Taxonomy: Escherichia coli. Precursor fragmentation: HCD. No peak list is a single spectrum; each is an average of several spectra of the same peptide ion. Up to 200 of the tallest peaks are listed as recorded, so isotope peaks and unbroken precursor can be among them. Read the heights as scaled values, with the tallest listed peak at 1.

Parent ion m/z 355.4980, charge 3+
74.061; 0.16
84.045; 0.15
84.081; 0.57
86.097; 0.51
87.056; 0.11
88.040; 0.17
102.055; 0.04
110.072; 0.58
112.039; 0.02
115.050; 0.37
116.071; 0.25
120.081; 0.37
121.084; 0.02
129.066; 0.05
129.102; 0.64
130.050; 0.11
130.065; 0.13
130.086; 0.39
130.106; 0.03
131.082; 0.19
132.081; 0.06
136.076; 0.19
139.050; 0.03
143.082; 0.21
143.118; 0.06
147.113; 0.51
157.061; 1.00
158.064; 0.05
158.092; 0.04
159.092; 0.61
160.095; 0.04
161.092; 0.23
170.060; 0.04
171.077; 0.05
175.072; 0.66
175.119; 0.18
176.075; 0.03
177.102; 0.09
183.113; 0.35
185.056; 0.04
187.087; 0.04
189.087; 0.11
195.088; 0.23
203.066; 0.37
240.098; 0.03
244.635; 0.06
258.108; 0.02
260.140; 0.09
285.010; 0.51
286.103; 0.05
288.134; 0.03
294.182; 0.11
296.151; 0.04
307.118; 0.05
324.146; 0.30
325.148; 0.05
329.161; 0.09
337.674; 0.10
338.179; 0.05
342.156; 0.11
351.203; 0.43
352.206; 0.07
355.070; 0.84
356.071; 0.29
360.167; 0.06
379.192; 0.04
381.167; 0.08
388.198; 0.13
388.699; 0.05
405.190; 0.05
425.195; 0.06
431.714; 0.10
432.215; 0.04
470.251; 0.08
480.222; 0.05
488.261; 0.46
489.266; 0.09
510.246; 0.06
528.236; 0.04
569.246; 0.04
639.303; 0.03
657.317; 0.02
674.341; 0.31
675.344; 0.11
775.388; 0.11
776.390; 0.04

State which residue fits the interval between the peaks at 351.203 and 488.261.
Gap of 137.058 observed, consistent with residue mass 137.059 for histidine (H).

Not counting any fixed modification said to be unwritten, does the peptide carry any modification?
No, there is none to report.

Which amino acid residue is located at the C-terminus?
Residue: lysine (K).

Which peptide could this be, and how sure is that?
SDSTWHGFK
Estimated confidence: very high

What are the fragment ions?
175.072 a2, 129.102 y1-H2O, 159.092 imm(W), 110.072 imm(H), 84.081 imm(K-NH3), 147.113 y1, 488.261 y4, 351.203 y3, 130.086 y1-NH3, 120.081 imm(F), 203.066 b2, 674.341 y5, 324.146 WH internal, 195.088 HG internal, 161.092 ST-CO internal, 88.040 imm(D), 74.061 y1^2+, 388.198 y6^2+, 294.182 y2, 189.087 ST internal, 342.156 HGF internal, 675.344 y5 isotope, 775.388 y6, 431.714 y7^2+, 337.674 y5^2+, 329.161 y5-NH3^2+, 260.140 TW-CO internal, 489.266 y4 isotope, 470.251 y4-H2O, 381.167 WHG internal, 352.206 y3 isotope, 244.635 y4^2+, 425.195 TWH internal, 338.179 y5^2+ isotope, 171.077 ST-H2O internal, 325.148 WH internal isotope, 480.222 y8-H2O^2+, 388.699 y6^2+ isotope, 160.095 imm(W) isotope, 432.215 y7^2+ isotope, 379.192 y6-H2O^2+, 296.151 WH-CO internal, 185.056 b2-H2O, 528.236 WHGF internal, 776.390 y6 isotope, 288.134 TW internal, 176.075 a2 isotope, 121.084 imm(F) isotope, 657.317 y5-NH3

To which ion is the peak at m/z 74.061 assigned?
Peak at m/z 74.061, assigned y1^2+: the last residue (K), charge 2+.

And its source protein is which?
Inducible lysine decarboxylase (cadA, P0A9H3), residues 469 to 477.